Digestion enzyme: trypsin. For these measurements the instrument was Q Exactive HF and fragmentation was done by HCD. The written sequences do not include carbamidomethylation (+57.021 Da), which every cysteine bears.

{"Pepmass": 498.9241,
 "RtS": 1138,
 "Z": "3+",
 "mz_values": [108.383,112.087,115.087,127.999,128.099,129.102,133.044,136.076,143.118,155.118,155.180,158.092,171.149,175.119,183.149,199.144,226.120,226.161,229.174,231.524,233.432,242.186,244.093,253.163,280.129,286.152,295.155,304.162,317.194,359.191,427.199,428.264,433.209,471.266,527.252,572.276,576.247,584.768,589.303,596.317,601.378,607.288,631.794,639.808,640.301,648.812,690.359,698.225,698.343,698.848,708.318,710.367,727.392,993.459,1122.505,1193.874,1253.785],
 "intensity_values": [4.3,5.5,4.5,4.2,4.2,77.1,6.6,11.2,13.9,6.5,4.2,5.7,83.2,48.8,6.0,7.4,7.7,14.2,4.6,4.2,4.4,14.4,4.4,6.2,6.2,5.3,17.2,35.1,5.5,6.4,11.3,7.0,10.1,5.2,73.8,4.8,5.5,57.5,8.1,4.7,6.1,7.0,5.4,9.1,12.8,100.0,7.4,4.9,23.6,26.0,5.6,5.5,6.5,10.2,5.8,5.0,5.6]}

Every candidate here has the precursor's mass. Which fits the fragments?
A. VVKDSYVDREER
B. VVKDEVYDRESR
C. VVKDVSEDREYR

A (VVKDSYVDREER).

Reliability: very strong, 99%
Identified fragments: 175.119 [y1]; 304.162 [y2]; 433.209 [y3]; 589.303 [y4]; 295.155 [y4++]; 527.252 [y8++]; 584.768 [y9++]; 648.812 [y10++]; 698.343 [y11++]; 199.144 [b2]; 158.092 [y1-NH3]; 286.152 [y2-H2O]; 572.276 [y4-NH3]; 576.247 [y9-NH3++]; 639.808 [y10-H2O++]; 640.301 [y10-NH3++]; 155.118 [b3-H2O++]; 171.149 [a2]; 112.087 [R-NH3 immonium]; 136.076 [Y immonium]; 698.848 [y11++ isotope]